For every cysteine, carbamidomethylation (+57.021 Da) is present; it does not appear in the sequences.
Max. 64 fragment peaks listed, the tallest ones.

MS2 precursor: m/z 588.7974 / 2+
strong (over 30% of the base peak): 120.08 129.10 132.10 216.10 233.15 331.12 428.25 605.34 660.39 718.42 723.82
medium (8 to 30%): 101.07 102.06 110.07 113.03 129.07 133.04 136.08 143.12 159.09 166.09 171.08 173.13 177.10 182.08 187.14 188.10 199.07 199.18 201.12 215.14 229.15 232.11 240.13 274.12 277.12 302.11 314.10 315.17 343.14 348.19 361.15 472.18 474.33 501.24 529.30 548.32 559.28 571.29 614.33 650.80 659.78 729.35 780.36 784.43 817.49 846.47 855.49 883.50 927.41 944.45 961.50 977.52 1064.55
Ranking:
1. TNDWGEKITL, high
Mods: none
Observed mass: 1175.580 Da
Stretches of unproven order: T1-N2, G5-E6, K7-I8
Ion assignments: 102.06: immonium E, 132.10: y1, 159.09: immonium W, 188.10: a2, 199.07: b2-17, 215.14: y2-18, 216.10: b2, 233.15: y2, 314.10: b3-17, 315.17: int GEK, 331.12: b3, 428.25: int GEKI, 474.33: y4, 501.24: int WGEK, 660.39: y6, 846.47: y7, 927.41: b8-17, 944.45: b8, 961.50: y8

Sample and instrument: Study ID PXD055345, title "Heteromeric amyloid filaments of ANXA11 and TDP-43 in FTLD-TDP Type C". Species sampled: Homo sapiens. The sample: material: prefrontal cortex, sarkosyl-insoluble filament extract; clinical group: FTLD-TDP type C; extract: sarkosyl-insoluble, chymotrypsin digest; fraction: 2. Protease for the digest: chymotrypsin. Fragment spectra were generated by HCD and measured on Q Exactive Plus.